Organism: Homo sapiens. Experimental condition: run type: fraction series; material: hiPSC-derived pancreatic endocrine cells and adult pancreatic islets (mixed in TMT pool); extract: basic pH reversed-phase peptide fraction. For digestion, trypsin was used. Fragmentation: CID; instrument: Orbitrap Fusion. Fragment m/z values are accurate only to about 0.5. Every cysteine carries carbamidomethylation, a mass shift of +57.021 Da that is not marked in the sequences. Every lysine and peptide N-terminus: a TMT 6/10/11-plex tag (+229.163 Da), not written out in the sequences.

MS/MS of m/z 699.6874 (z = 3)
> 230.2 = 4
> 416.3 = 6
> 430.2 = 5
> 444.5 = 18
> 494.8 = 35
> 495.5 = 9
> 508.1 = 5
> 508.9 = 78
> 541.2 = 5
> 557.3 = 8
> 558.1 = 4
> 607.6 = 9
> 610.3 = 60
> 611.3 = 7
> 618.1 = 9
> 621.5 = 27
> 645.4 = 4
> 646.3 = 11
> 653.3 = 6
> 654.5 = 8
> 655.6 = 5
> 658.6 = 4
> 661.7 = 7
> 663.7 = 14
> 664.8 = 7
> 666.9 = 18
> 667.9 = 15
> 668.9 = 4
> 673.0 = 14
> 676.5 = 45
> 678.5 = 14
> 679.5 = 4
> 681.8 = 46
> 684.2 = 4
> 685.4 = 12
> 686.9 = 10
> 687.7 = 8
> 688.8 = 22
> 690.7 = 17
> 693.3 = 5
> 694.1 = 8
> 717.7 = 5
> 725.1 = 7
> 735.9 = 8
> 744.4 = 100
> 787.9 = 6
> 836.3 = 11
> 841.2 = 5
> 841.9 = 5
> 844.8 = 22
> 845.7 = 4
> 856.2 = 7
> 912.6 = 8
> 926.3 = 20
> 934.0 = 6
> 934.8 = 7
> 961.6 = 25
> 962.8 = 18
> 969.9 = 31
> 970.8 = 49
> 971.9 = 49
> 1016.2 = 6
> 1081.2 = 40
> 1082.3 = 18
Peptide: GEKNEPQMDSNYAR
P(correct): 99%
Not ruled out: none found
Mods: only the fixed ones
Chemical formula: C82[13C]8H143N23[15N]2O30S
Theoretical neutral mass: 2096.0362 Da
Intensity explained: 41%
Cleavages seen: 10 of 13
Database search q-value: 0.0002
From protein: Myocardin-related transcription factor B (MRTFB, Q9ULH7)
Observed mass: 2096.040 Da
Annotated peaks: b2 (416.3) | b4^2 (444.5) | b5^2 (508.9) | y9^2 (541.2) | b6^2 (557.3) | y5 (610.3) | y5 isotope (611.3) | b7^2 (621.5) | b8^2 (686.9) | precursor-H2O^3 (694.1) | b9^2 (744.4) | b10^2 (787.9) | b11^2 (844.8) | b12^2 (926.3) | y9 (1081.2) | y9 isotope (1082.3)